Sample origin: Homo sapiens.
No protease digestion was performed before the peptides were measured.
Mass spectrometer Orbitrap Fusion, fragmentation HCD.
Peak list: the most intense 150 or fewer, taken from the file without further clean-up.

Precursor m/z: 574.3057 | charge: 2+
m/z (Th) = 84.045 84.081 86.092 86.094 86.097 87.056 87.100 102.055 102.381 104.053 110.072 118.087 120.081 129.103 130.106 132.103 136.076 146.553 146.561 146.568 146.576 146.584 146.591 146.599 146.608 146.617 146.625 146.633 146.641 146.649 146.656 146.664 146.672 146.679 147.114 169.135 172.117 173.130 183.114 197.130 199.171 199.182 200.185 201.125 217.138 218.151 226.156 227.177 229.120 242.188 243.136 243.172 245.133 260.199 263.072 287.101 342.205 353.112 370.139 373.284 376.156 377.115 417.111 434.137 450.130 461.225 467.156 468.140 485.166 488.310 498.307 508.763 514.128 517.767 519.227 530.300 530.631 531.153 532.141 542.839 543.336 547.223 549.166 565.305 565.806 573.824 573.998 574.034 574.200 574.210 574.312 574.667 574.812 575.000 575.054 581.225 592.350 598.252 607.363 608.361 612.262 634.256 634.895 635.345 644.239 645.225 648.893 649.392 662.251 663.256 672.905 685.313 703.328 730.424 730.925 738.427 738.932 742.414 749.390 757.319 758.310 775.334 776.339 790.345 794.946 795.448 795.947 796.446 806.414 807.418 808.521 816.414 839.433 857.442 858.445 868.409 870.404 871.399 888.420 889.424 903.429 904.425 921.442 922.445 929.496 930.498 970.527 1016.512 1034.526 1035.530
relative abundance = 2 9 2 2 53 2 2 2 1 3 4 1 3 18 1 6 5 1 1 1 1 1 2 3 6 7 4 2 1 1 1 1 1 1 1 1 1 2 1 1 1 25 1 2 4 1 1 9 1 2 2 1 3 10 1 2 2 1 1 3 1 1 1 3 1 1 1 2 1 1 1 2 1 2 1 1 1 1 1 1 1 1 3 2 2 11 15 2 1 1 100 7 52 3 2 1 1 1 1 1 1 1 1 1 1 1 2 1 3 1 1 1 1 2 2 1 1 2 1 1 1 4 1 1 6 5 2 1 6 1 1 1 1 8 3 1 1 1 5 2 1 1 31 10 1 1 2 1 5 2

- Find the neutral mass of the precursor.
  A neutral mass of 1146.597 Da follows from (m/z − 1.00728) × 2.

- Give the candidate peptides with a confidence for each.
  LLDGNM(+15.99)DIKL
Confidence: 0.95
Competing matches: none

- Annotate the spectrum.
  84.081	immonium K-17
86.097	immonium L/I
87.056	immonium N
87.100	immonium L/I M+1
104.053	immonium M
132.103	y1
199.182	a2
200.185	a2 M+1
201.125	internal-LD-28
227.177	b2
229.120	internal-LD
242.188	y2-18
243.172	y2-17
260.199	y2
263.072	internal-M(+15.99)D
287.101	internal-DGN
342.205	b3
373.284	y3
376.156	internal-M(+15.99)DI
377.115	internal-NM(+15.99)D
434.137	internal-DGNM(+15.99)
461.225	y8^2
488.310	y4
508.763	b9^2
517.767	y9^2
565.305	precursor-18^2
565.806	precursor-18^2 M+1
574.312	precursor^2
574.812	precursor^2 M+1
635.345	y5
742.414	y7-64
749.390	y6
757.319	b7-18
758.310	b7-17
775.334	b7
776.339	b7 M+1
806.414	y7
807.418	y7 M+1
857.442	y8-64
858.445	y8-64 M+1
870.404	b8-18
871.399	b8-17
888.420	b8
889.424	b8 M+1
903.429	y8-18
904.425	y8-18 M+1
921.442	y8
922.445	y8 M+1
970.527	y9-64
1016.512	b9
1034.526	y9
1035.530	y9 M+1